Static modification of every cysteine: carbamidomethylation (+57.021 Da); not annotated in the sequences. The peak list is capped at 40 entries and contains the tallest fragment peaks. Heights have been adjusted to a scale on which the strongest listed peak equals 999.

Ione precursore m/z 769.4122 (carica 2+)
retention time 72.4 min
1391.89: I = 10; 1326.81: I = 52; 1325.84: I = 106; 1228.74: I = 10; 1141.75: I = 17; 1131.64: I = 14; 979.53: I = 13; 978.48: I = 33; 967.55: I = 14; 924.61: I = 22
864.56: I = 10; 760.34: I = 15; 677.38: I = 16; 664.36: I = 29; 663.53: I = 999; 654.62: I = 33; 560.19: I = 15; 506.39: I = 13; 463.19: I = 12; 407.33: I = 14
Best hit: VLPSYDDLEVFLK [0.99]
Chemical formula: C73H112N14O22 | Theoretical neutral mass: 1536.8076 Da | Mass error: +1.5 ppm | Share of listed intensity explained: 88% | Residues whose order the peaks leave open: V1-L2, P3-Y5, D6-E9, F11-K13
Fragment matches:
* 407.33 = y3
* 506.39 = y4
* 654.62 = y11-H2O++
* 663.53 = y11++
* 978.48 = y8
* 979.53 = y8 isotope
* 1131.64 = b10
* 1325.84 = y11
* 1326.81 = y11 isotope

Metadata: Source species: Cutibacterium granulosum DSM 20700. The proteins were cleaved with trypsin. How were the spectra acquired? On Orbitrap Fusion Lumos, using CID. Fragment m/z values are accurate only to about 0.5.